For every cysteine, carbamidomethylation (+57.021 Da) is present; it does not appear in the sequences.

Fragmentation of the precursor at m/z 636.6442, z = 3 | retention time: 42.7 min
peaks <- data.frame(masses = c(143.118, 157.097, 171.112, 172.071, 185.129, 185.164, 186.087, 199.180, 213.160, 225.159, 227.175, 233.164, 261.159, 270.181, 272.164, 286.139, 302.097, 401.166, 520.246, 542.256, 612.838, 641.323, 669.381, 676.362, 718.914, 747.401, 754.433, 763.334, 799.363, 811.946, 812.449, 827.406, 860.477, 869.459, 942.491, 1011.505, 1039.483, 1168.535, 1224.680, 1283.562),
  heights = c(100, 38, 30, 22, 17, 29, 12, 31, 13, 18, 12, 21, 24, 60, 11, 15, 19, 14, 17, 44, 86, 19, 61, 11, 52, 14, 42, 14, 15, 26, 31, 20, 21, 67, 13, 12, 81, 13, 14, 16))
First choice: GVLLGNADEPDWVHEEK [very strong, 99%]
Modified residues: none | Molecular formula: C84H126N22O29 | Intensity explained: 27% | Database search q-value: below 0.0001 | Order taken from the database: G1-V2, G5-A7, P10-D11, H14-K17
Fragment assignments:
- y8, 1039.48
- b3, 270.18
- y4, 542.26
- b2, 157.10
- y6, 827.41
- y5, 641.32
- y8++, 520.25
- y10, 1283.56
- y13++, 763.33
- y9, 1168.54

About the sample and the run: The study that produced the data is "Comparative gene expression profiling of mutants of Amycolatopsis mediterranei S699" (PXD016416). Sample from Amycolatopsis mediterranei S699. Sample details: material: cells. Proteolysis was carried out with trypsin. MS used: Q Exactive.